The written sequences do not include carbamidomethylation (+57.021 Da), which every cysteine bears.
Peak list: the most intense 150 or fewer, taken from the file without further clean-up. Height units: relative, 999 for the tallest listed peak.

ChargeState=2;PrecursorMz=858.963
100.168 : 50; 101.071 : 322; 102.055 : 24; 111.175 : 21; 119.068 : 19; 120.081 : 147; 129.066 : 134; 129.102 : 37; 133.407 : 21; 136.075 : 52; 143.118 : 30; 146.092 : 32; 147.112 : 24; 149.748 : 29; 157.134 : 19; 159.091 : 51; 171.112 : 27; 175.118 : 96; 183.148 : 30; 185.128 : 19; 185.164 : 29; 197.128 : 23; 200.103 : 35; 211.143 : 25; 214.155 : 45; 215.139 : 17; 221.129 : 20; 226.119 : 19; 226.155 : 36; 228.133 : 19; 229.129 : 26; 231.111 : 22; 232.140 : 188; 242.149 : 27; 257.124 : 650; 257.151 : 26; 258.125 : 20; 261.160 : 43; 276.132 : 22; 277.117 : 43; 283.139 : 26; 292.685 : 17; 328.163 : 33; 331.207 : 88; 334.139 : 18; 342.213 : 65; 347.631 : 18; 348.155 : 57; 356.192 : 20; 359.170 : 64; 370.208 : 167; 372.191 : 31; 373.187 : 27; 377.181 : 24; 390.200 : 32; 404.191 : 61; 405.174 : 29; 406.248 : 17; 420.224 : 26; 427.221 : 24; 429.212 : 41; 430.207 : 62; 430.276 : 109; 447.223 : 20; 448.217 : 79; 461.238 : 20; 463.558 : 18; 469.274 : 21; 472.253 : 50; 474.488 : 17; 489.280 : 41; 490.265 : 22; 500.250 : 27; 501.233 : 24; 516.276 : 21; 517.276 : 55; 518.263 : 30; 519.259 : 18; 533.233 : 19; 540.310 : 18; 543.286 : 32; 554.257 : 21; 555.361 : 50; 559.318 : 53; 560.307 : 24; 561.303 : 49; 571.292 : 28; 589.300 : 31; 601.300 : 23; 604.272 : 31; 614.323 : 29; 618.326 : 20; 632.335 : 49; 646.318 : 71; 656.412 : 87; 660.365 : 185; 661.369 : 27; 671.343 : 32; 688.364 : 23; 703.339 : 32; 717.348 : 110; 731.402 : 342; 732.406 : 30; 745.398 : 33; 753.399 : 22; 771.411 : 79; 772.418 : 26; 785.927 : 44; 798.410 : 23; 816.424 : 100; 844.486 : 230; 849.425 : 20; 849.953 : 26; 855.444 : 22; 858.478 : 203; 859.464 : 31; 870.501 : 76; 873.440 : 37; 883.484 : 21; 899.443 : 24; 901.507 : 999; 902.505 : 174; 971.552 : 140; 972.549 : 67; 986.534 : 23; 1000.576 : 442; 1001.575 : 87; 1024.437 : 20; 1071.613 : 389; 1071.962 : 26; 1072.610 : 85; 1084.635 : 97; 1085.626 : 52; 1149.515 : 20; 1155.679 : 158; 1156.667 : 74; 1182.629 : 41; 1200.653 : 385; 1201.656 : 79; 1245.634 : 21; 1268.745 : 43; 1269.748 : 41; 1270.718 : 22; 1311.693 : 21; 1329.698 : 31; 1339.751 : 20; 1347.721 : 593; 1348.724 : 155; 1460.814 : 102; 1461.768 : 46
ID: GAQIFEAVGLATEVVGR
Chance of being right: 90%
PTMs: none | Theoretical neutral mass: 1715.9206 Da | Matched intensity: 68% | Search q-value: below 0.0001 | Order not fixed by the main ion series: G1-A2
Fragment ions: 101.07 -> a2; 102.06 -> E immonium; 120.08 -> F immonium; 129.07 -> b2; 143.12 -> AV-CO internal; 157.13 -> LA-CO internal; 171.11 -> AV internal; 175.12 -> y1; 185.13 -> LA internal; 200.10 -> AQ internal; 214.16 -> QI-CO internal; 228.13 -> AVG internal; 229.13 -> a3; 232.14 -> y2; 242.15 -> QI internal; 257.12 -> b3; 258.13 -> b3 isotope; 261.16 -> IF internal; 277.12 -> FE internal; 331.21 -> y3; 342.21 -> a4; 348.16 -> FEA internal; 370.21 -> b4; 372.19 -> IFE-H2O internal; 390.20 -> IFE internal; 430.28 -> y4; 447.22 -> FEAV internal; 461.24 -> IFEA internal; 489.28 -> a5; 500.25 -> b5-NH3; 517.28 -> b5; 518.26 -> QIFE internal; 559.32 -> y5; 618.33 -> a6; 646.32 -> b6; 660.37 -> y6; 661.37 -> y6 isotope; 717.35 -> b7; 731.40 -> y7; 732.41 -> y7 isotope; 785.93 -> y15-H2O^2; 798.41 -> b8-H2O; 816.42 -> b8; 844.49 -> y8; 849.95 -> parent-H2O^2; 873.44 -> b9; 901.51 -> y9; 902.51 -> y9 isotope; 986.53 -> b10; 1000.58 -> y10; 1001.58 -> y10 isotope; 1071.61 -> y11; 1072.61 -> y11 isotope; 1200.65 -> y12; 1201.66 -> y12 isotope; 1347.72 -> y13; 1348.72 -> y13 isotope; 1460.81 -> y14

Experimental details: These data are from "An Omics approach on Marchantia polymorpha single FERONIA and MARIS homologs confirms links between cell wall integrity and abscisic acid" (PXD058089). Organism of origin: Marchantia polymorpha. The sample: run type: fraction series; material: thallus with rhizoids; pooled conditions: Tak-1, Tak-2, Mpfer-1, Mpmri-1; extract: strong cation exchange fractionation; fraction: SCX fraction 8. The proteins underwent trypsin digestion. The fragmentation method was HCD, and the measurements were made on Q Exactive Plus.